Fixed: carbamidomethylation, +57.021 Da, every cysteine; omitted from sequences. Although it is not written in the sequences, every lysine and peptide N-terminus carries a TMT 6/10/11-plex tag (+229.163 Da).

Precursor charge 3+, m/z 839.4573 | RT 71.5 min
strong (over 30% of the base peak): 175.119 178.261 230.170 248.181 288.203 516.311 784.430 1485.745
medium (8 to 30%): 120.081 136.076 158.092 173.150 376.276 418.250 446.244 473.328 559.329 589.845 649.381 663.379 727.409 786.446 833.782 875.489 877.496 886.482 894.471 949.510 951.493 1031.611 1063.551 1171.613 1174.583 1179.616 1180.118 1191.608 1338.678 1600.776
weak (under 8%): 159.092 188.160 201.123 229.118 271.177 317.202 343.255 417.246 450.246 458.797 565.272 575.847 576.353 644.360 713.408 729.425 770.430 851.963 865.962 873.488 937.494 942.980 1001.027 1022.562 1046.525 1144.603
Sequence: SELKDFFQNYGNVVELR [0.99]
Elemental formula: C109[13C]8H180N26[15N]2O33 | Error: +1.0 ppm | Explained intensity: 69% | Backbone bonds with an ion: 16 of 16 | Precursor neutral mass: 2515.350 Da | Order not shown by the fragments: none
Ion assignments: {"y1": 175.119, "y2": 288.203, "y3": 417.246, "y4": 516.311, "y6": 729.425, "y7": 786.446, "y8": 949.510, "y9": 1063.551, "y10": 1191.608, "y11": 1338.678, "y12": 1485.745, "y13": 1600.776, "b1": 317.202, "b2": 446.244, "b3": 559.329, "b4++": 458.797, "b5": 1031.611, "b6++": 589.845, "b7++": 663.379, "b8++": 727.409, "b9++": 784.430, "b10++": 865.962, "b11++": 894.471, "b12++": 951.493, "b13++": 1001.027, "y1-NH3": 158.092, "y2-NH3": 271.177, "y9-NH3": 1046.525, "y10-NH3": 1174.583, "b12-NH3++": 942.980, "a2": 418.250, "parent-NH3+++": 833.782, "int. VE-CO": 201.123, "int. VE": 229.118, "immonium F": 120.081, "immonium Y": 136.076, "tag ion": 230.170}

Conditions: Organism: Cricetulus griseus. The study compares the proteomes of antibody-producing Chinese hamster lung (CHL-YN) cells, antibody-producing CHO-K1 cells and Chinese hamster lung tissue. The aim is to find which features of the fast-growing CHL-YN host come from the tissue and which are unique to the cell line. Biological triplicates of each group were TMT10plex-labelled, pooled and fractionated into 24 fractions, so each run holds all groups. Cleavage enzyme: trypsin. Measured on Orbitrap Fusion Lumos (HCD).